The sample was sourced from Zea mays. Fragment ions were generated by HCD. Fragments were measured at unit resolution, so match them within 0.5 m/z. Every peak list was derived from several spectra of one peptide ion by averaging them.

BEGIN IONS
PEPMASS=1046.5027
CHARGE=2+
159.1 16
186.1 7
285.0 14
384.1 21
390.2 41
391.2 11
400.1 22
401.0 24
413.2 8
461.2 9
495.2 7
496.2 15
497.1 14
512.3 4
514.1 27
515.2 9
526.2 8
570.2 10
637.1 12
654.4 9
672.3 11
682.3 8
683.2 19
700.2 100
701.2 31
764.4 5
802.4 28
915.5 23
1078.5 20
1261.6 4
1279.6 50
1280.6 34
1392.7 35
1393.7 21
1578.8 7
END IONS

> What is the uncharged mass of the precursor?
The expression (m/z − 1.00728) × 2 evaluates to 2090.991 Da.

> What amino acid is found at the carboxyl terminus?
K = lysine.

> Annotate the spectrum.
390.2 = y4+ | 802.4 = y8+ | 915.5 = y9+ | 1078.5 = y10+ | 1279.6 = y12+ | 1392.7 = y13+ | 1578.8 = y14+ | 285.0 = b3+ | 400.1 = b4+ | 514.1 = b5+ | 700.2 = b6+ | 186.1 = y2-H2O+ | 1261.6 = y12-H2O+ | 496.2 = b5-H2O+ | 682.3 = b6-H2O+ | 683.2 = b6-NH3+ | 672.3 = a6+ | 159.1 = Imm-W | 391.2 = y4+ M+1 | 515.2 = b5+ M+1 | 701.2 = b6+ M+1 | 1280.6 = y12+ M+1 | 1393.7 = y13+ M+1

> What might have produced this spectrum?
[+42.0106]-AGNDNWINSYLDAILDAGK
Chance of being right: 0.99

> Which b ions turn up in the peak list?
b3, b4, b5 and b6.

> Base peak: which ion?
The peak at m/z 700.2 is the ion b6+, which here means the first 6 residues (AGNDNW), charge 1+.

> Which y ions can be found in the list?
y4, y8, y9, y10, y12, y13 and y14.

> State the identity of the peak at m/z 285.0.
The identity of the m/z 285.0 peak is b3+: the first 3 residues (AGN), charge 1+.